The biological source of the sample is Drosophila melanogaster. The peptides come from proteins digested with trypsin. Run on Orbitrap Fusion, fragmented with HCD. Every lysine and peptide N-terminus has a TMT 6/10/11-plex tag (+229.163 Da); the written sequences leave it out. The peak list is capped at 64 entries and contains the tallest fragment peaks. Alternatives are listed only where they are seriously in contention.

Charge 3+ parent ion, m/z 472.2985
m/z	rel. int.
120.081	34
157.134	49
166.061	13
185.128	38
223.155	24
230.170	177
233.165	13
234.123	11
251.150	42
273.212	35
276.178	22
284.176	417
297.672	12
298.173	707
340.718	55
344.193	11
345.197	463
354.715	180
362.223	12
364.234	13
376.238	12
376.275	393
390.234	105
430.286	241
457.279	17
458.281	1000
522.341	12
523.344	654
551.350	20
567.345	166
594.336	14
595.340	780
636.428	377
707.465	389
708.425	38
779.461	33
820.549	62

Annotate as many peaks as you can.
376.275 y1 | 523.344 y2 | 636.428 y3 | 707.465 y4 | 820.549 y5 | 345.197 b1 | 458.281 b2 | 595.340 b3 | 298.173 b3^2 | 708.425 b4 | 354.715 b4^2 | 779.461 b5 | 390.234 b5^2 | 430.286 a2 | 567.345 a3 | 157.134 internal LA-28 | 185.128 internal LA | 223.155 internal IH-28 | 251.150 internal IH | 364.234 internal IHL | 120.081 immonium F | 230.170 intact tag

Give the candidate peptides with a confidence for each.
DIHLALFK
Confidence in the match: 0.99

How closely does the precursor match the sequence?
The deviation from the calculated m/z of 472.2989 is -0.9 ppm.

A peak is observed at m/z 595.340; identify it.
The peak at m/z 595.340 is the ion b3, which here means the first 3 residues (DIH), charge 1+.

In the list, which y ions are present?
y1, y2, y3, y4 and y5.